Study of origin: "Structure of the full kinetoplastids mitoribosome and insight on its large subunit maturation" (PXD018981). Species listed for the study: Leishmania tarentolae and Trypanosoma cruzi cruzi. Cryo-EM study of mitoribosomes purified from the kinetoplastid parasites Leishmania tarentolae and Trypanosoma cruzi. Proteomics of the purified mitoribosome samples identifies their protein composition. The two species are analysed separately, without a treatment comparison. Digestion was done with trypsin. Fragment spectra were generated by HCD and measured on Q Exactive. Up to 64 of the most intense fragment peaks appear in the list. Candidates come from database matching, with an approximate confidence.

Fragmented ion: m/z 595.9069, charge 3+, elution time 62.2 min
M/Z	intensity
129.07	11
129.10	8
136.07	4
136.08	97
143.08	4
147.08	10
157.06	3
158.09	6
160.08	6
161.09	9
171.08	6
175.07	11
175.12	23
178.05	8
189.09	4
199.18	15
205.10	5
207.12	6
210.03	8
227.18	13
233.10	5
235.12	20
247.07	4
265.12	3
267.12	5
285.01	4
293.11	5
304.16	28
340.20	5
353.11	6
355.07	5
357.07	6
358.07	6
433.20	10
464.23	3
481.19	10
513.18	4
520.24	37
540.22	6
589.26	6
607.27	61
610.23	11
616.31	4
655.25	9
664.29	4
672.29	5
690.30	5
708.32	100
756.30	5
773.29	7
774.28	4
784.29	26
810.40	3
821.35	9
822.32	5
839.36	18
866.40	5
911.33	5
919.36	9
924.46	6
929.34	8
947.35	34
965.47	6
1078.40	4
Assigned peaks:
136.08: imm(Y)
147.08: a2
157.06: b2-H2O
158.09: y1-NH3
161.09: TS-CO internal
171.08: TS-H2O internal
175.07: b2
175.12: y1
189.09: TS internal
205.10: MT-CO internal
207.12: PH-CO internal
233.10: MT internal
235.12: PH internal
247.07: MD internal
265.12: EY-CO internal
293.11: EY internal
304.16: y2
433.20: y3
481.19: PHMD internal
513.18: HMDE internal
520.24: y4
540.22: b5
589.26: y5-H2O
607.27: y5
610.23: PHMDE internal
655.25: b6
690.30: y6-H2O
708.32: y6
756.30: a7
773.29: PHMDEY internal
784.29: b7
821.35: y7-H2O
839.36: y7
919.36: a8
929.34: b8-H2O
947.35: b8
1078.40: b9
Putative IDs:
#1 SSPHMDEYMTSSEER: 99%
Mass error: +0.4 ppm; Bond coverage: 11 of 14; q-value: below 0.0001